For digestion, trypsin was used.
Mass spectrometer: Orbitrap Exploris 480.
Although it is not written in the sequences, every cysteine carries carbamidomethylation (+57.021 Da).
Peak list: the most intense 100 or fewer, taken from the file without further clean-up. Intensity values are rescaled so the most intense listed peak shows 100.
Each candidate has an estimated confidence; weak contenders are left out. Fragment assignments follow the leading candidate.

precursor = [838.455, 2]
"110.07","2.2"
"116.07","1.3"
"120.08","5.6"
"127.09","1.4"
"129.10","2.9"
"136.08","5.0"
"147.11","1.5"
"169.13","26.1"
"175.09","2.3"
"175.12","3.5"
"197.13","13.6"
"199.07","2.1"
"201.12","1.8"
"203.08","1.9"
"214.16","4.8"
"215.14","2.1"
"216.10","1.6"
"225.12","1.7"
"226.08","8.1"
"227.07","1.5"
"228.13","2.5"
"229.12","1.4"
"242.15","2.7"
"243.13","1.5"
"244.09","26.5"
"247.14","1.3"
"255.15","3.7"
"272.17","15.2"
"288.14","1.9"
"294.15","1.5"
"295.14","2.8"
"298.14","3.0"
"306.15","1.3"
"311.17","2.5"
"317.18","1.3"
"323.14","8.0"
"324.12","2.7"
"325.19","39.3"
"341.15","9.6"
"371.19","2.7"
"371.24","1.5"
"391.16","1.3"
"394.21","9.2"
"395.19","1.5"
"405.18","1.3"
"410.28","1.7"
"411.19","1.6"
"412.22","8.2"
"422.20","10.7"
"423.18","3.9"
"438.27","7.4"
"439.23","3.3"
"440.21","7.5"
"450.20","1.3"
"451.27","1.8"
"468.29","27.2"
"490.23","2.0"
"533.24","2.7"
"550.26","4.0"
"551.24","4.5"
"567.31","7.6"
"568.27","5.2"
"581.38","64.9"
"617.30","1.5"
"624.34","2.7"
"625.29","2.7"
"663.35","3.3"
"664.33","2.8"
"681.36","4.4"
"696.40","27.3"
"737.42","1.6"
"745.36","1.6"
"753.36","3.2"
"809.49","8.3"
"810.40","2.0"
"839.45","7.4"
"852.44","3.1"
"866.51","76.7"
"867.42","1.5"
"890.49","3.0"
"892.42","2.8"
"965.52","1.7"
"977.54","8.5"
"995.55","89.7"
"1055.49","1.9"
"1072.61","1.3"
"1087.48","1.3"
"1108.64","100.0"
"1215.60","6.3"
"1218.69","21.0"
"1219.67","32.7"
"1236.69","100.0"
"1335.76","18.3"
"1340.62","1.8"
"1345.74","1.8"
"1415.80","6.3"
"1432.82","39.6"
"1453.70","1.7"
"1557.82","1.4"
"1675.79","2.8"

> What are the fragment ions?
175.12  y1 +R
272.17  y2 +P
371.24  y3 +V
468.29  y4 +P
581.38  y5 +L
696.40  y6 +D
809.49  y7 +I
866.51  y8 +G
995.55  y9 +E
1108.64  y10 +L
1236.69  y11 +Q
1335.76  y12 +V
1432.82  y13 +P
244.09  b2 +EN
341.15  b3 +P
440.21  b4 +V
568.27  b5 +Q
681.36  b6 +L
810.40  b7 +E
867.42  b8 +G
255.15  y2-NH3
451.27  y4-NH3
977.54  y9-H2O
1218.69  y11-H2O
1219.67  y11-NH3
1415.80  y13-NH3
226.08  b2-H2O
227.07  b2-NH3
323.14  b3-H2O
324.12  b3-NH3
422.20  b4-H2O
550.26  b5-H2O
551.24  b5-NH3
663.35  b6-H2O
664.33  b6-NH3
216.10  a2
412.22  a4
169.13  int PV-CO
197.13  int PV
201.12  int ID-CO
214.16  int QL-CO
215.14  int LE-CO
225.12  int LE-H2O
228.13  int VQ
229.12  int ID
242.15  int QL
243.13  int LE
311.17  int NPV
325.19  int PVQ
371.19  int QLE
438.27  int PVQL
439.23  int NPVQ
567.31  int PVQLE
624.34  int PVQLEG

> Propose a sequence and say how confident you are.
ENPVQLEGIDLPVPR - 99%

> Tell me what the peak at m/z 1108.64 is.
What appears at m/z 1108.64 is y10, namely the last 10 residues (LEGIDLPVPR), charge 1+.

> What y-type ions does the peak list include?
y1, y2, y3, y4, y5, y6, y7, y8, y9, y10, y11, y12 and y13.